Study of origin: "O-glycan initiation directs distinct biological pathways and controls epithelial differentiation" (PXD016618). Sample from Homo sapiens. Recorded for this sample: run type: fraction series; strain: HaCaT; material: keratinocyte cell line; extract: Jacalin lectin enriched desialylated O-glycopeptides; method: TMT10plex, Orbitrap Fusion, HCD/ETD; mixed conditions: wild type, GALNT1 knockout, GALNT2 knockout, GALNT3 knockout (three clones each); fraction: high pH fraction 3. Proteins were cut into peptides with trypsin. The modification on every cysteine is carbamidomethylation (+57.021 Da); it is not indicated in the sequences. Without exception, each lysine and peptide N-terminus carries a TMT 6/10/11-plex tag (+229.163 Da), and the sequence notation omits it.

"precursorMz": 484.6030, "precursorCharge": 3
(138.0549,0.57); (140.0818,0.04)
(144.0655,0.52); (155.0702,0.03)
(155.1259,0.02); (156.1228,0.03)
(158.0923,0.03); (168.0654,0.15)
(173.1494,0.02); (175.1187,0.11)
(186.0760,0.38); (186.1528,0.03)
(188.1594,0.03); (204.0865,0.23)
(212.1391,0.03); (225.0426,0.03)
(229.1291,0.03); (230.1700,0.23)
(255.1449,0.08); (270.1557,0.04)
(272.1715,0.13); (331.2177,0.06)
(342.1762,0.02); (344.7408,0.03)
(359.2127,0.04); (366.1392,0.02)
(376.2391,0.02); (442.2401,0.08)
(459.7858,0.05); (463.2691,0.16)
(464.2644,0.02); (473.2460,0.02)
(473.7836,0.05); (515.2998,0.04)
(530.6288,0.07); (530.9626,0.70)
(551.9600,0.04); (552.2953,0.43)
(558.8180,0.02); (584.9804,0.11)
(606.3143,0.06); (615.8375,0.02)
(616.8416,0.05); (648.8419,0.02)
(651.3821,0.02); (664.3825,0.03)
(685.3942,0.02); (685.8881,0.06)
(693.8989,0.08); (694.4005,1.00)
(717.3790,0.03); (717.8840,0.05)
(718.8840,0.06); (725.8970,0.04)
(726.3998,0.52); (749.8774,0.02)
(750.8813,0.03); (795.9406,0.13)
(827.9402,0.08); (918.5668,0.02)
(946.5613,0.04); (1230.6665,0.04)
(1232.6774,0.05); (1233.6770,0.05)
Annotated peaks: y1 +R (175.1187), y2 +P (272.1715), b1 +E (359.2127), b4 +KTE (946.5613), b4^2+ (473.7836), y1-NH3 (158.0923), y2-NH3 (255.1449), y3-NH3 (342.1762), y4-CH4SO (442.2401), a1 (331.2177), a4 (918.5668), precursor-CH4SO^3+ (463.2691), precursor^2+ (726.3998), whole tag (230.1700)
First choice: EKTEM(ox)SPR (good, 90%)
Monoisotopic mass: 1450.7856 Da; Error: +1.1 ppm; Cleavages seen: 4 of 7; Protein: Fibroblast growth factor-binding protein 1 (FGFBP1, Q14512); Residues: 164-171; Organism: Homo sapiens; Neutral mass: 1450.787 Da; Order not fixed by the main ion series: K2-E4, M5-S6